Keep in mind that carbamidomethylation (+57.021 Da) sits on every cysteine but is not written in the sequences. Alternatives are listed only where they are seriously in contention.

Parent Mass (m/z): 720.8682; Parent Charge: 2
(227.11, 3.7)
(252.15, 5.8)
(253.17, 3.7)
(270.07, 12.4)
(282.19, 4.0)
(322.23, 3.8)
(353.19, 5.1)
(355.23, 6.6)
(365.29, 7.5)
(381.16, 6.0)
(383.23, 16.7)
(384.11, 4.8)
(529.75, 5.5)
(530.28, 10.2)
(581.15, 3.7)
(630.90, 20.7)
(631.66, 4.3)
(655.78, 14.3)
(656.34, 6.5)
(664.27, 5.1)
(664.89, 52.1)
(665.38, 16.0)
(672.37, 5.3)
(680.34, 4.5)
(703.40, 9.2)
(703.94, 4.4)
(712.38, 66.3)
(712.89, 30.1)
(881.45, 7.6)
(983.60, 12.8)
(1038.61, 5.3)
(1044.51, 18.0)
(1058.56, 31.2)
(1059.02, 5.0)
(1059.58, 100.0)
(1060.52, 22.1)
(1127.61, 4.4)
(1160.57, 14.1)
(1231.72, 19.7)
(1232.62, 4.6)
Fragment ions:
m/z 381.16: y6++
m/z 1058.56: y9
m/z 529.75: y9++
m/z 664.27: y12++
m/z 282.19: b3
m/z 383.23: b4
m/z 680.34: b7
m/z 365.29: b4-H2O
m/z 355.23: a4
m/z 655.78: y12-H2O++ or y12-NH3++
m/z 384.11: b4 13C
Proposed peptide: IPATPEAVEEAWK (prob. 90%)
Mods: none; Elemental formula: C66H101N15O21; Calculated monoisotopic mass: 1439.7296 Da; Precursor mass error: -5.4 ppm; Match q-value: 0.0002; Observed mass: 1439.722 Da; Residues the ladder does not order: P2-A3, P5-A7, V8-K13

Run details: Taxonomy: Prymnesium parvum. Recorded for this sample: strain: 12B1; material: lyophilized cell pellet; extract: tryptic peptides (urea/SDS lysate). Proteolysis: trypsin. Setup: Orbitrap Fusion, CID. Low-resolution MS/MS; allow 0.5 m/z on fragment masses.